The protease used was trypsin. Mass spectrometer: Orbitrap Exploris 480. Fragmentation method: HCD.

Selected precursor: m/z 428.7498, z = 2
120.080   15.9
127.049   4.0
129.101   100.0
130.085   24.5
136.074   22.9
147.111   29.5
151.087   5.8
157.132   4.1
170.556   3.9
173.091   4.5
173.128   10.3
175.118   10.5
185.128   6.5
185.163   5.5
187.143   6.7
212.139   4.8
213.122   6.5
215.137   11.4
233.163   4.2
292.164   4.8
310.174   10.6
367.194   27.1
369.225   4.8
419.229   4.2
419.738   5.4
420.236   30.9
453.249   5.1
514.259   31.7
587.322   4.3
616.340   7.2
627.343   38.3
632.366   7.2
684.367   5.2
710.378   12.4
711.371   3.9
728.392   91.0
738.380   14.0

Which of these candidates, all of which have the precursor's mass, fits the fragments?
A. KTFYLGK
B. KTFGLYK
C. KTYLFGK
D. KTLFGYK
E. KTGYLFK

Selected: D, KTLFGYK. b and y ions matched to peaks: 4 for A, 5 for B, 4 for C, 7 for D and 4 for E.

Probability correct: 0.99
Assignments:
ion	m/z
y1-18	129.101
y6	728.392
y5	627.343
y4	514.259
parent-17^2	420.236
y1	147.111
y3	367.194
y1-17	130.085
Y immonium	136.074
F immonium	120.080
b6	710.378
int TL	215.137
y2	310.174
int TL-28	187.143
b2-17	213.122
parent-18^2	419.738
b2-18	212.139
y2-18	292.164
y6-17	711.371